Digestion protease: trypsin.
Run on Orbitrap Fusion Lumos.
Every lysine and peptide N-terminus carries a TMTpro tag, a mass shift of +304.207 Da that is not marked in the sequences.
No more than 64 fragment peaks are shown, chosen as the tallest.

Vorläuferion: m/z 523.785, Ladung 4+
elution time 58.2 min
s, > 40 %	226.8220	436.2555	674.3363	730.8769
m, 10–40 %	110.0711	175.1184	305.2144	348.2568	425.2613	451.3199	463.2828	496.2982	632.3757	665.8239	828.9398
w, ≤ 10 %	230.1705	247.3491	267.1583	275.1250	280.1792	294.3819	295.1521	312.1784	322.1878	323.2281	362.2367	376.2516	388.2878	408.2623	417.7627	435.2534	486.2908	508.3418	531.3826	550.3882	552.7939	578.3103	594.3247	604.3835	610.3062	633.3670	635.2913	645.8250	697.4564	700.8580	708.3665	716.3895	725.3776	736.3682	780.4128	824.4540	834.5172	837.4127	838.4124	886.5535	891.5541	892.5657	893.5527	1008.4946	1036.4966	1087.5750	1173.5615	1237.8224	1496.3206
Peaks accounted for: 110.0711 is Imm-H | 175.1184 is y1+ | 295.1521 is y2-NH3+ | 305.2144 is whole tag | 312.1784 is y2+ | 322.1878 is int(HAI) | 408.2623 is a1+ | 425.2613 is y3+ | 436.2555 is b1+ | 496.2982 is y4+ | 552.7939 is y8++ | 594.3247 is b13+++ | 604.3835 is a3+ | 610.3062 is y9++ | 632.3757 is b3+ | 645.8250 is y10++ | 665.8239 is y11-NH3++ | 674.3363 is y11++ | 730.8769 is y12++ | 780.4128 is y13++ | 828.9398 is y14++
Peptide matches:
  MPVLGADREWHAIHR (near certain)
Formula: C87[13C]7H147N27[15N]2O23S
Calculated monoisotopic mass: 2091.1121 Da
Explained intensity: 54%
Cleavages seen: 11 of 14
Measured neutral mass: 2091.111 Da